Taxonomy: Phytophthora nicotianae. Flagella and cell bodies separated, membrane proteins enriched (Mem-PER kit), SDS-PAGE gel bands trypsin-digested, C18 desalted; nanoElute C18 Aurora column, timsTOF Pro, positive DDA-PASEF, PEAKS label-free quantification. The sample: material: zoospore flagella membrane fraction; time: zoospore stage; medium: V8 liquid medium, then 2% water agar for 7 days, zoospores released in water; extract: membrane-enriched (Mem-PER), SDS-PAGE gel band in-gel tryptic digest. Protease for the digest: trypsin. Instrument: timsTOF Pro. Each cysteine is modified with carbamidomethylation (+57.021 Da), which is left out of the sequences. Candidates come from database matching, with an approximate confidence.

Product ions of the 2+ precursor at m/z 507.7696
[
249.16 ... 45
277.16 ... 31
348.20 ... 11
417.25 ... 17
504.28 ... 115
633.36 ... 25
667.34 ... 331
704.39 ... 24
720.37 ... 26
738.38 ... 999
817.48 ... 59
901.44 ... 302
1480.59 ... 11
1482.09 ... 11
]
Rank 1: LYAYSLER
Reliability: 0.99
Elemental formula: C47H71N11O14
Precursor error: +6.4 ppm
Intensity explained: 94%
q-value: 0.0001
Neutral mass: 1013.525 Da
Order not shown by the fragments: L6-R8
Fragment assignments:
a(2) 249.16
b(2) 277.16
b(3) 348.20
y(3) 417.25
y(4) 504.28
y(5) 667.34
y(6)-H2O 720.37
y(6) 738.38
y(7) 901.44